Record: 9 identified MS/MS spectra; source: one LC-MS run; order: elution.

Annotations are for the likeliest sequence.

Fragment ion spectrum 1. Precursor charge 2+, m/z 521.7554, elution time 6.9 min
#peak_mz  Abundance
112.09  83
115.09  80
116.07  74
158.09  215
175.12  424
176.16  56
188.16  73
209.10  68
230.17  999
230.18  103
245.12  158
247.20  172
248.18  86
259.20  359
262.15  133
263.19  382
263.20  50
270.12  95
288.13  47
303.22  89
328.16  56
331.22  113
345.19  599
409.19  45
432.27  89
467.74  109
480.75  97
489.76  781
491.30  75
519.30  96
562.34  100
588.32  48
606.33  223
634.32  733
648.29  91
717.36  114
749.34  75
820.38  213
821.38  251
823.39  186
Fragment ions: 230.17 (whole tag); 489.76 (p-CH4SO(2+)); 634.32 (b4); 345.19 (y3-CH4SO); 175.12 (y1); 606.33 (a4); 158.09 (y1-NH3); 245.12 (y2-NH3); 262.15 (y2); 717.36 (b5-CH4SO); 331.22 (b1); 519.30 (b3); 648.29 (y6-CH4SO); 303.22 (a1); 432.27 (b2); 112.09 (immonium R-NH3); 491.30 (a3); 409.19 (y3)
Matches: {"(tmt)-TTSDM(ox)SR": "almost certain"}
Calculated monoisotopic mass: 1041.4964 Da; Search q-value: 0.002; Protein match: RNA-binding protein NOB1 (NOB1, Q9ULX3); Taxon: Homo sapiens

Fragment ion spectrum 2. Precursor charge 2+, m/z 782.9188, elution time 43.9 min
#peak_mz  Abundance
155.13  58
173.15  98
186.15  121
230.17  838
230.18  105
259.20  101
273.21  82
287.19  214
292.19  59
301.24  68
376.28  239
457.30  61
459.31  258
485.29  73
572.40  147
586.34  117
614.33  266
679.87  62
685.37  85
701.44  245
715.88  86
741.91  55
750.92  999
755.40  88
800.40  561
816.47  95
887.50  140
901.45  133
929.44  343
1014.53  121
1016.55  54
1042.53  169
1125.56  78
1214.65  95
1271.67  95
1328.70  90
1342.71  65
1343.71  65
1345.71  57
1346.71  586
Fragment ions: 750.92 (p-CH4SO(2+)); 230.17 (whole tag); 800.40 (b6); 929.44 (b7); 614.33 (b4); 459.31 (y2-CH4SO); 701.44 (y4-CH4SO); 376.28 (y1); 287.19 (b1); 1042.53 (b8); 572.40 (y3-CH4SO); 887.50 (y6-CH4SO); 901.45 (a7); 1014.53 (a8); 586.34 (a4); 259.20 (a1); 816.47 (y5-CH4SO); 1214.65 (y9-CH4SO); 685.37 (b5); 1125.56 (b9-CH4SO); 485.29 (b3); 457.30 (a3); 1016.55 (y7-CH4SO)
Matches: {"(tmt)-GPTEADELM(ox)K(tmt)": "almost certain"}
Calculated monoisotopic mass: 1563.8220 Da; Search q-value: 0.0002; Protein match: Glucose-6-phosphate 1-dehydrogenase (G6PD, P11413); Taxon: Homo sapiens

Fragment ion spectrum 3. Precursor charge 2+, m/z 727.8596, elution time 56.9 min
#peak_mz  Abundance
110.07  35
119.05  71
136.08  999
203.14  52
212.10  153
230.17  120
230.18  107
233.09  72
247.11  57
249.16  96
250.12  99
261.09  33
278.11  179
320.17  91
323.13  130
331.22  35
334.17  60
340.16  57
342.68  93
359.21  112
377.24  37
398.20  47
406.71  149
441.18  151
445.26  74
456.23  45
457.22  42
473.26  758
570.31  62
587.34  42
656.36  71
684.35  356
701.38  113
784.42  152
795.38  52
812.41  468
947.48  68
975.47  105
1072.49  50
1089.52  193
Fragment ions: 136.08 (immonium Y); 473.26 (b2); 812.41 (b5); 684.35 (b4); 1089.52 (b7); 278.11 (internal YN); 212.10 (internal NP); 784.42 (a5); 441.18 (internal YNY); 230.17 (whole tag); 359.21 (b1); 975.47 (b6); 250.12 (internal YN-CO); 445.26 (a2); 656.36 (a4); 947.48 (a6); 570.31 (b3); 340.16 (internal PNQ); 795.38 (b5-NH3); 203.14 (y2); 1072.49 (b7-NH3); 456.23 (b2-NH3); 331.22 (a1)
Matches: {"(tmt)-ENPNQYNYIA": "almost certain"}
Calculated monoisotopic mass: 1453.7040 Da; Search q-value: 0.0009; Protein match: Cullin-4B (CUL4B, Q13620); Taxon: Homo sapiens

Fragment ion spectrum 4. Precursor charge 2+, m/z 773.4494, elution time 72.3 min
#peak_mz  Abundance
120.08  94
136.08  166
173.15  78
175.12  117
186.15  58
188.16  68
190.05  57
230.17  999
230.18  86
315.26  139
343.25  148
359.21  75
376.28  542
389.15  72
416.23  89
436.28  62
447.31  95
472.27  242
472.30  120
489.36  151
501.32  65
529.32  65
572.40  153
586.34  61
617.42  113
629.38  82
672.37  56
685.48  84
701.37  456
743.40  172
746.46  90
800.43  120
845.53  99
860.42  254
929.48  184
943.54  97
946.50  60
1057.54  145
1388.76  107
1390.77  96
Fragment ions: 230.17 (whole tag); 376.28 (y1); 701.37 (b4); 929.48 (b6); 489.36 (y2); 343.25 (b1); 1057.54 (b7); 315.26 (a1); 800.43 (b5); 472.30 (b2); 617.42 (y3); 845.53 (y5); 746.46 (y4); 586.34 (b3)
Matches: {"(tmt)-LENDVEQLK(tmt)": "almost certain"}
Calculated monoisotopic mass: 1544.8816 Da; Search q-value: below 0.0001; Protein match: Pleckstrin homology domain-containing family A member 7 (PLEKHA7, Q6IQ23); Taxon: Homo sapiens

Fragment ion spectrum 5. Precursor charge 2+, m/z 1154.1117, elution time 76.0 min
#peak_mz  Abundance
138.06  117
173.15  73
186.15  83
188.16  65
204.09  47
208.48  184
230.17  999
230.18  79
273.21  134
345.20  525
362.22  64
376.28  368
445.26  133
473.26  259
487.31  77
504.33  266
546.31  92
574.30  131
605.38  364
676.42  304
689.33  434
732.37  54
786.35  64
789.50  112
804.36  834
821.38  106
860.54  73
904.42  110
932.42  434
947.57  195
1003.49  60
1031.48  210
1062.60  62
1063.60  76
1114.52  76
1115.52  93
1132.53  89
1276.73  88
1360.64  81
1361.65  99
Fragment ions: 230.17 (whole tag); 804.36 (b5); 345.20 (b1); 689.33 (b4); 932.42 (b6); 376.28 (y1); 605.38 (y3); 676.42 (y4); 504.33 (y2); 473.26 (b2); 1031.48 (b7); 947.57 (y7); 445.26 (a2); 574.30 (b3); 789.50 (y5); 904.42 (a6); 1361.65 (b10 M+1); 1115.52 (b8-H2O M+1); 546.31 (a3); 1132.53 (b8); 1276.73 (y10); 1360.64 (b10); 487.31 (y2-NH3); 1063.60 (y8 M+1); 1114.52 (b8-H2O); 860.54 (y6); 786.35 (b5-H2O); 1062.60 (y8); 1003.49 (a7)
Matches: {"(tmt)-DQTDDQVTIDSALATQK(tmt)": "almost certain"}
Calculated monoisotopic mass: 2306.2007 Da; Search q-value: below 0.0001; Protein match: Isocitrate dehydrogenase [NADP], mitochondrial (IDH2, P48735); Taxon: Homo sapiens

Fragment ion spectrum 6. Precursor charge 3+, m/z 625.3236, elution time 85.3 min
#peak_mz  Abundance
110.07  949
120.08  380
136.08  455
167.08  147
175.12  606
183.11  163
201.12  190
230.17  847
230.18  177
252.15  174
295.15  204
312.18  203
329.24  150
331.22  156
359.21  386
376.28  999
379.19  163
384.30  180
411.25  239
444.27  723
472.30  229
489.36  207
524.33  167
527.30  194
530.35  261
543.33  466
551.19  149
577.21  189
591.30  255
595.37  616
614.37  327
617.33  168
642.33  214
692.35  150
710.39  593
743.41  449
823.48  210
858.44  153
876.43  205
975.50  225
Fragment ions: 110.07 (immonium H); 230.17 (whole tag); 444.27 (b2); 595.37 (y5); 175.12 (y1); 710.39 (y6); 591.30 (b3); 411.25 (y3); 642.33 (y11(2+)); 823.48 (y7); 295.15 (y2-NH3); 312.18 (y2); 527.30 (b3-CH4SO); 524.33 (y4); 858.44 (b6-CH4SO); 329.24 (b1); 692.35 (b4)
Matches: {"(tmt)-VDM(ox)TTEEIDALVHR": "almost certain"}
Calculated monoisotopic mass: 1872.9454 Da; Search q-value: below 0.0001; Protein match: Methionine aminopeptidase 1D, mitochondrial (METAP1D, Q6UB28); Taxon: Homo sapiens

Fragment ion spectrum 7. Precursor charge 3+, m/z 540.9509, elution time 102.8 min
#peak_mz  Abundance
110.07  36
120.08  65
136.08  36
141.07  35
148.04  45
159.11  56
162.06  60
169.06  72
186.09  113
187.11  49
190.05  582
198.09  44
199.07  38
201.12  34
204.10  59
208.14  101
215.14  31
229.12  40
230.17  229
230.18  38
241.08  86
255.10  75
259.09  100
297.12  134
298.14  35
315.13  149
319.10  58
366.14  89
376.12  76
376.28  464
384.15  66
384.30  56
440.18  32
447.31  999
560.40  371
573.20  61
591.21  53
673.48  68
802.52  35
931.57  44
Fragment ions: 447.31 (y2); 190.05 (b1); 376.28 (y1); 560.40 (y3); 230.17 (whole tag); 315.13 (internal EGQ); 297.12 (internal EGQ-H2O); 186.09 (internal GQ); 259.09 (internal EE); 241.08 (internal EE-H2O); 376.12 (b3); 255.10 (b2-CH4SO); 673.48 (y4); 573.20 (b5-H2O); 162.06 (a1); 319.10 (b2); 159.11 (internal SV-CO); 591.21 (b5); 187.11 (internal SV); 931.57 (y6); 229.12 (internal VE); 802.52 (y5); 201.12 (internal VE-CO); 440.18 (b4-CH4SO)
Matches: {"(ac)-M(ox)EGQSVEELLAK(tmt)": "almost certain"}
Calculated monoisotopic mass: 1619.8279 Da; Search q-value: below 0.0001; Protein match: Ribosome biogenesis regulatory protein homolog (RRS1, Q15050); Taxon: Homo sapiens

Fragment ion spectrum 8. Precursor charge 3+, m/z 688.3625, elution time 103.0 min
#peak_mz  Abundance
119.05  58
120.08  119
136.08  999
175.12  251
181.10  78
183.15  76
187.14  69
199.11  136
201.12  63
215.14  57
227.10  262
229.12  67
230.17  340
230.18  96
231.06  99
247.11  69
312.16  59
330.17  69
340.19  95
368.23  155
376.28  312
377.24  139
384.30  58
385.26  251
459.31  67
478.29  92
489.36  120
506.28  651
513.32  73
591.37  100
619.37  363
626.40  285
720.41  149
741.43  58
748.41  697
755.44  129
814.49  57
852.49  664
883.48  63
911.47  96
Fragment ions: 136.08 (immonium Y); 748.41 (b4); 852.49 (y7); 506.28 (b2); 619.37 (b3); 230.17 (whole tag); 626.40 (y5); 227.10 (internal PE); 385.26 (y3); 175.12 (y1); 368.23 (y3-NH3); 720.41 (a4); 377.24 (b1); 199.11 (internal PE-CO); 755.44 (y6); 120.08 (immonium F); 591.37 (a3); 911.47 (b5); 340.19 (internal PEL); 478.29 (a2); 513.32 (y4); 883.48 (a5)
Matches: {"(tmt)-FEIEYQGDPELQPIR": "almost certain"}
Calculated monoisotopic mass: 2062.0574 Da; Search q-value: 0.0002; Protein match: Sphingomyelin phosphodiesterase 4 (SMPD4, Q9NXE4); Taxon: Homo sapiens

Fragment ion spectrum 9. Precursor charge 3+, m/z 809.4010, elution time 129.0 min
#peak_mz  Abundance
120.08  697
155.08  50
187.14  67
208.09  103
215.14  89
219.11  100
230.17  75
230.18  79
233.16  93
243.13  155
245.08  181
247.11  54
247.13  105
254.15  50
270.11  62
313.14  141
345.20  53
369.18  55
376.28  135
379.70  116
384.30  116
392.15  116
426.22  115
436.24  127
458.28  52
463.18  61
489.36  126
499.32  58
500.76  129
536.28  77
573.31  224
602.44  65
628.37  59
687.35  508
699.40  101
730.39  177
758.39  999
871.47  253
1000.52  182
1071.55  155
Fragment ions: 758.39 (b5); 120.08 (immonium F); 687.35 (b4); 871.47 (b6); 573.31 (b3); 1000.52 (b7); 245.08 (internal DE); 730.39 (a5); 1071.55 (b8); 243.13 (internal IE); 392.15 (internal DEF); 247.13 (y2); 219.11 (internal FA); 215.14 (internal TL); 230.17 (whole tag); 187.14 (internal TL-CO); 463.18 (internal DEFA); 345.20 (b1); 458.28 (b2)
Matches: {"(tmt)-DLDNAIEAVDEFAFLEGTLD": "highly likely"}
Calculated monoisotopic mass: 2425.1740 Da; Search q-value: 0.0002; Protein match: DNA polymerase epsilon subunit 4 (POLE4, Q9NR33); Taxon: Homo sapiens

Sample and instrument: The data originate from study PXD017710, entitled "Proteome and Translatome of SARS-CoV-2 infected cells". Species sampled: Homo sapiens. Sample conditions: run type: fraction series; material: cells; fraction: 2. Proteolysis: trypsin. Acquired on Q Exactive HF with HCD.